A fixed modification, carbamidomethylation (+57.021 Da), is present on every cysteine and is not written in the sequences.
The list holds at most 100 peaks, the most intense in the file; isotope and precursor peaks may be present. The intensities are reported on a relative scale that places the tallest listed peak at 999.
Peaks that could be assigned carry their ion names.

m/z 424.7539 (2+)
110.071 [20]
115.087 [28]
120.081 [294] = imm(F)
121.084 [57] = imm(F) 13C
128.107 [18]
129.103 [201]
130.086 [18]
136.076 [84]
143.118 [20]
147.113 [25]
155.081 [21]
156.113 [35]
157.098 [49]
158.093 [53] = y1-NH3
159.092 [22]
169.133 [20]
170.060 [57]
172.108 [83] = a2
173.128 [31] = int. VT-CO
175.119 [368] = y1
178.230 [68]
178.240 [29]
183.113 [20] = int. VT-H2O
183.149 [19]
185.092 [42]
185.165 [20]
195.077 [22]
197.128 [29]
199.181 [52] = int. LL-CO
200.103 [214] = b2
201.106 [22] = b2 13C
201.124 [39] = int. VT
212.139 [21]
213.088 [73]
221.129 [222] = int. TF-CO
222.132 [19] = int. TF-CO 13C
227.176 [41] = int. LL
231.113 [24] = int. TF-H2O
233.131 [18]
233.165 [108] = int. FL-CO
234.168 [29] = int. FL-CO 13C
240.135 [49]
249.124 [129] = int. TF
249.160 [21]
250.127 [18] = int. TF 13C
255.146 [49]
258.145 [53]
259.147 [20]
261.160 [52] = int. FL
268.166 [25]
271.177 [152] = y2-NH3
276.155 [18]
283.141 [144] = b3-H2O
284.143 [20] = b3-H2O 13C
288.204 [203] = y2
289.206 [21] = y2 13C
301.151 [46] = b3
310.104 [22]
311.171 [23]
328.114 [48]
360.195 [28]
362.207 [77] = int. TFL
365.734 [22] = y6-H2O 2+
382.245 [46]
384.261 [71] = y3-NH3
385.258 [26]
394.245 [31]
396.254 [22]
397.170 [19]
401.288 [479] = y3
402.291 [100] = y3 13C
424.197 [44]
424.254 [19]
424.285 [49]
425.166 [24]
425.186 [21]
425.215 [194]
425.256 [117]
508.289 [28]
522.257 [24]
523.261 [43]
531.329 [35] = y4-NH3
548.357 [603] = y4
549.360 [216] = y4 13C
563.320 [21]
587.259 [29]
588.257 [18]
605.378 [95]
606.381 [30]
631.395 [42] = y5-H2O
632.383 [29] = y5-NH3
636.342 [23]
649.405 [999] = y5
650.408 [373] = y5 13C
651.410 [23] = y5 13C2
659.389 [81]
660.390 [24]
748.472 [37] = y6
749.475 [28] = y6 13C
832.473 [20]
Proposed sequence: [+43.0058]-GVTFLLR
Certainty: probable
PTMs: carbamylation on the N-terminus; Elemental formula: C39H65N11O10; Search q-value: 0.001; Protein: Alpha-1B-glycoprotein (A1BG, P04217); Position in protein: 145-151; Organism: Homo sapiens; Neutral mass: 847.493 Da

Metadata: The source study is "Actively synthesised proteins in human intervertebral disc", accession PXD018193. The sample derives from Homo sapiens. Disc explants cultured 7 days in hypoxia with Arg6/Lys4 SILAC medium; pulverised, GuHCl extraction, ethanol precipitation, TCEP/iodoacetamide, Trypsin/LysC digestion; nanoLC C18 50 cm, Orbitrap Fusion Lumos positive DDA HCD. Sample conditions: material: annulus fibrosus; clinical group: adolescent idiopathic scoliosis (young, non-degenerated); treatment: ex vivo explant culture with heavy arginine and lysine in hypoxia (1% oxygen); time: 7 days; medium: arginine- and lysine-free alpha-MEM with 10% dialysed FBS, Arg6 and Lys4. Proteins were digested with trypsin. Fragmentation was carried out by HCD, with Orbitrap Fusion Lumos as the instrument.